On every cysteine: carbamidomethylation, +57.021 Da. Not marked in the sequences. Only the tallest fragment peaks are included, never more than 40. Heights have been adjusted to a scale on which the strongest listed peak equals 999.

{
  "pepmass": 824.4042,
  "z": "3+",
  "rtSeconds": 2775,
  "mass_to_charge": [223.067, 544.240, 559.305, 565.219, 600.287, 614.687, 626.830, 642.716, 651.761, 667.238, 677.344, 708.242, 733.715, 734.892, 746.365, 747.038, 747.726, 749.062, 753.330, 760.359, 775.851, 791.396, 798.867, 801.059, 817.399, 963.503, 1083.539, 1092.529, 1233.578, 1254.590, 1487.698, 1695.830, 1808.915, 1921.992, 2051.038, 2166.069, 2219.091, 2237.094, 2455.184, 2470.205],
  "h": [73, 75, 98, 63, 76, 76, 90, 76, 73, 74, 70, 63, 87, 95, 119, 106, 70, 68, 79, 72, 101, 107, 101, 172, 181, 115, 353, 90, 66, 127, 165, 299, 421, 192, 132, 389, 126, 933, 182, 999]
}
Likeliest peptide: AYADELLNDLDKLDHWPDTVK (0.99)
Modifications: none
Molecular formula: C111H167N27O37
Calculated monoisotopic mass: 2470.2016 Da
Precursor error: -4.4 ppm
Share of listed intensity explained: 46%
Bond coverage: 9 of 20
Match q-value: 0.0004
Source protein: Leucine--tRNA ligase (leuS, Q8XBN8)
Protein's organism: Escherichia coli
Precursor neutral mass: 2470.191 Da
Order not shown by the fragments: A1-Y2, D9-L10, D11-W16, P17-K21
What each peak is: 559.305 = y_5, 677.344 = y_11 2+, 791.396 = y_13 2+, 1695.830 = y_14, 1808.915 = y_15, 1921.992 = y_16, 2051.038 = y_17, 2166.069 = y_18, 1083.539 = y_18 2+, 2237.094 = y_19, 2219.091 = y_19-H2O

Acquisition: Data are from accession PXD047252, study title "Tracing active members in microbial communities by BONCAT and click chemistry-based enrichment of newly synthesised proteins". Organisms in this study: Saccharomyces cerevisiae and Escherichia coli str. K-12 substr. W3110. Recorded for this sample: extract: newly synthesised protein eluate (amino acid-blocked streptavidin beads). Digestion protease: trypsin. Mass spectrometer: Bruker Daltonics timsTOF series.